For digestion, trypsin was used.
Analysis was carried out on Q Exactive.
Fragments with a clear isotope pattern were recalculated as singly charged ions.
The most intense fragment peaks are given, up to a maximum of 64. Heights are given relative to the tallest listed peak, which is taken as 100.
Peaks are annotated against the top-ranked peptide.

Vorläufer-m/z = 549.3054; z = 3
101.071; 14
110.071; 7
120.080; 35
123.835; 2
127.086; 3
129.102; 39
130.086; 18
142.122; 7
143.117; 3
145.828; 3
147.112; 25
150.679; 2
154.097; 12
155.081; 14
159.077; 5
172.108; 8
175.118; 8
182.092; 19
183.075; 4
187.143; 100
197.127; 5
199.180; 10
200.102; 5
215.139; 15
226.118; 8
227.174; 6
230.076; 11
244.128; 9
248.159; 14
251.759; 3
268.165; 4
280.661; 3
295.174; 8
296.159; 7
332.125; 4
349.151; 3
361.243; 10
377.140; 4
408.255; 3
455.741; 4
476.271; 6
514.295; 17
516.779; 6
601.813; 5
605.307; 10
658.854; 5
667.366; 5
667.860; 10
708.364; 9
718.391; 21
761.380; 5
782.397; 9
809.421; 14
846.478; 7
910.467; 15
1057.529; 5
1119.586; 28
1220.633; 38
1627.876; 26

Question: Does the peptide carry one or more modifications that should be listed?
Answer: None.

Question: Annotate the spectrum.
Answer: 147.112 [y1 +K]; 248.159 [y2 +T]; 361.243 [y3 +L]; 476.271 [y4 +D]; 605.307 [y5 +E]; 718.391 [y6 +L]; 846.478 [y7 +K]; 516.779 [y9²⁺ +AD]; 1119.586 [y10 +S]; 1220.633 [y11 +T]; 667.366 [y12²⁺ +L]; 200.102 [b2 +QA]; 129.102 [y1-H2O]; 130.086 [y1-NH3]; 601.813 [y11-H2O²⁺]; 658.854 [y12-NH3²⁺]; 182.092 [b2-H2O]; 183.075 [b2-NH3]; 295.174 [b3-H2O]; 296.159 [b3-NH3]; 408.255 [b4-H2O]; 782.397 [b8-H2O]; 101.071 [a1]; 172.108 [a2]

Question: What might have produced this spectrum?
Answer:
1. QAILTSADKLEDLTK	99%

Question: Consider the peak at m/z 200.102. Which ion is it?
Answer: Peak at m/z 200.102, assigned b2: the first 2 residues (QA), charge 1+.

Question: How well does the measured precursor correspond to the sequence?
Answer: We calculate m/z 549.3051, so the error is +0.6 ppm.

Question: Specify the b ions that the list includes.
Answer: b2.